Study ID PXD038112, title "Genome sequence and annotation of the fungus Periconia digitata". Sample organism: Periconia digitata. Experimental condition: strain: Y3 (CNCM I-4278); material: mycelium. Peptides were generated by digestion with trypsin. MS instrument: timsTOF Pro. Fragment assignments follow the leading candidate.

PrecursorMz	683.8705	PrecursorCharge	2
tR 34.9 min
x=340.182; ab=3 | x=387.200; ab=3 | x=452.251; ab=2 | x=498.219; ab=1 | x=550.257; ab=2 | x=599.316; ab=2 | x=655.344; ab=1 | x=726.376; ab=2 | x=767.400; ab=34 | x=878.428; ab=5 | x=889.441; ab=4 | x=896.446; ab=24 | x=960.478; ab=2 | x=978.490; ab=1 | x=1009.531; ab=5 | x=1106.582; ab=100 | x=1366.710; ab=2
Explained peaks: y4 (452.251) | y5 (599.316) | y7 (767.400) | y8 (896.446) | y9 (1009.531) | y10 (1106.582) | y8-H2O (878.428) | internal PIE (340.182) | internal PAFA (387.200) | internal PIEPAF (655.344)
Suggested sequence: FIPIEPAFAYAK
ID confidence: very strong, 99%
Not ruled out: -
Modifications: none; Formula: C69H99N13O16; Theoretical neutral mass: 1365.7333 Da; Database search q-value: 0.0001; Organism: Periconia digitata; Termini: one end was not made by the enzyme